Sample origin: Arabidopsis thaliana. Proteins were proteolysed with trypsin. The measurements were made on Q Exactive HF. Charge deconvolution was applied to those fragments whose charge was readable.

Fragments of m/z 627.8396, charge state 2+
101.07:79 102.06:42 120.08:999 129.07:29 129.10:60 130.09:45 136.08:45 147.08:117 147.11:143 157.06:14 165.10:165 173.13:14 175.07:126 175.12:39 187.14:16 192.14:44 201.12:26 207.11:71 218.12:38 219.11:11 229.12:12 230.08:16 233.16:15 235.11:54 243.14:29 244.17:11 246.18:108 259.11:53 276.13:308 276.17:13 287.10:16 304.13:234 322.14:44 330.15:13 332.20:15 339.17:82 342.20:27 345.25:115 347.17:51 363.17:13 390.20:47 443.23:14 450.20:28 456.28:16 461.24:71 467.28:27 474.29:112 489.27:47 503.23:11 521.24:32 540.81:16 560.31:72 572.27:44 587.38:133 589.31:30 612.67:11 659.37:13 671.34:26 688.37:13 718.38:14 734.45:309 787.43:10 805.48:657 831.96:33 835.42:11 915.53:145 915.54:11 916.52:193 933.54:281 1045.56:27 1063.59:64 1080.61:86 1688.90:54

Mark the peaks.
mz,ion
147.11,y1+ +K
246.18,y2+ +V
345.25,y3+ +V
474.29,y4+ +E
587.38,y5+ +L
734.45,y6+ +F
805.48,y7+ +A
933.54,y8+ +Q
467.28,y8++
1080.61,y9+ +F
540.81,y9++
175.07,b2+ +SS
322.14,b3+ +F
450.20,b4+ +Q
521.24,b5+ +A
129.10,y1-H2O+
130.09,y1-NH3+
456.28,y4-H2O+
915.53,y8-H2O+
916.52,y8-NH3+
1063.59,y9-NH3+
157.06,b2-H2O+
304.13,b3-H2O+
503.23,b5-H2O+
147.08,a2+
201.12,int. EV-CO
207.11,int. SF-CO
219.11,int. AF
229.12,int. EV
235.11,int. SF
243.14,int. LE
276.13,int. FQ
332.20,int. AFL
342.20,int. LEV
347.17,int. FQA
363.17,int. SFQ
390.20,int. FLE
461.24,int. AFLE
489.27,int. FLEV
101.07,immonium Q
102.06,immonium E
120.08,immonium F

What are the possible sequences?
SSFQAFLEVVK (confidence 0.99)